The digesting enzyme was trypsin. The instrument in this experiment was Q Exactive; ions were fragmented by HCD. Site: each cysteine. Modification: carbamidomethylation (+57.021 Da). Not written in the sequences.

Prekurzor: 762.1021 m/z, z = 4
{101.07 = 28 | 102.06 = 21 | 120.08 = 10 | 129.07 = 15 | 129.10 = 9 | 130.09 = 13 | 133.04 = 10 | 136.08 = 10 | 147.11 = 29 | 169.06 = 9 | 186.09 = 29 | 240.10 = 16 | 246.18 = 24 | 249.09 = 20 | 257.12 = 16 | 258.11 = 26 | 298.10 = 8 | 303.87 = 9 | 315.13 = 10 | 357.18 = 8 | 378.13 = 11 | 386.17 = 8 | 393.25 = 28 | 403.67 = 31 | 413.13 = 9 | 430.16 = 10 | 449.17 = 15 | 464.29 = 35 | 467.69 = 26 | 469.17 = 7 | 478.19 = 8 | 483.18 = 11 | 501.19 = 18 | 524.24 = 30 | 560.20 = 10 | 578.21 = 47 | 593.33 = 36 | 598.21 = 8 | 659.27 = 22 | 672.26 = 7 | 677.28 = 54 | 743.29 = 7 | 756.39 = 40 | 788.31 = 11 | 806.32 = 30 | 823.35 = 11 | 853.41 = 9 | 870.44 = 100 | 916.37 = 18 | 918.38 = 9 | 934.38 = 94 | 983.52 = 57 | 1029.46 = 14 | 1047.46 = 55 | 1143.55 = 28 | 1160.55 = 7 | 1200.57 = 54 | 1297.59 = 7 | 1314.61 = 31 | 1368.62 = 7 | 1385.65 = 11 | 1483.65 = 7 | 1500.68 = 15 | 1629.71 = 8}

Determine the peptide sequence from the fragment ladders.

Neutral mass 3044.379 Da (precursor m/z 762.1021, 4+).

For the y series, read from the C-terminus and start from water plus a proton (19.018):
y1 147.11: +128.09 = K
y2 246.18: +99.07 = V
y3 393.25: +147.07 = F
y4 464.29: +71.04 = A
y5 593.33: +129.04 = E
y6 756.39: +163.06 = Y
y7 870.44: +114.05 = N
y8 983.52: +113.08 = L/I
y9 1143.55: +160.03 = C(+57.02)
y10 1200.57: +57.02 = G
y11 1314.61: +114.04 = N
y12 1385.65: +71.04 = A
y13 1500.68: +115.03 = D
y14 1629.71: +129.03 = E
Mass difference, last y ion to MH+: 1415.68 = a gap (residues unknown)

Reading from the N-terminal end, the b series starts at a proton (1.007):
b2 249.09: +248.08 = a gap consistent with M(+15.99) + T
b3 378.13: +129.04 = E
b4 449.17: +71.04 = A
b5 578.21: +129.04 = E
b6 677.28: +99.07 = V
b7 806.32: +129.04 = E
b8 934.38: +128.06 = Q
b9 1047.46: +113.08 = L/I
b10 1160.55: +113.09 = L/I

Given the precursor mass, the b ion at 1160.55 and the y ion at 1629.71 break bonds that are 256.13 apart: a gap consistent with K + Q, or Q + Q

Together the steps give {248.08}EAEVEQLL{256.13}EDANGCLNYEAFVK, with each open stretch written as its mass. L stands for leucine or isoleucine, which have the same mass.

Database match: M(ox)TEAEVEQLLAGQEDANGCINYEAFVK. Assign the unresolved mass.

248.08 = M(ox)T (calculated 248.083)
256.13 = AGQ (calculated 256.117)
Calculated mass 3044.374 Da; observed 3044.379 Da.

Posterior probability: 0.99
Annotation: 147.11 -> y1 +K, 246.18 -> y2 +V, 393.25 -> y3 +F, 464.29 -> y4 +A, 593.33 -> y5 +E, 756.39 -> y6 +Y, 870.44 -> y7 +N, 983.52 -> y8 +I, 1143.55 -> y9 +C, 1200.57 -> y10 +G, 1314.61 -> y11 +N, 1385.65 -> y12 +A, 1500.68 -> y13 +D, 1629.71 -> y14 +E, 249.09 -> b2 +M(ox)T, 378.13 -> b3 +E, 449.17 -> b4 +A, 578.21 -> b5 +E, 677.28 -> b6 +V, 806.32 -> b7 +E, 934.38 -> b8 +Q, 1047.46 -> b9 +L, 1160.55 -> b10 +L, 129.10 -> y1-18, 130.09 -> y1-17, 853.41 -> y7-17, 1297.59 -> y11-17, 1368.62 -> y12-17, 1483.65 -> y13-17, 560.20 -> b5-18, 659.27 -> b6-18, 788.31 -> b7-18, 916.37 -> b8-18, 1029.46 -> b9-18, 129.07 -> int AG, 186.09 -> int GQ, 240.10 -> int EQ-18, 257.12 -> int AGQ, 258.11 -> int EQ, 315.13 -> int GQE, 357.18 -> int VEQ, 386.17 -> int AGQE, 430.16 -> int GQED, 478.19 -> int NYEA, 101.07 -> immonium Q, 102.06 -> immonium E, 120.08 -> immonium F, 133.04 -> immonium C(cam), 136.08 -> immonium Y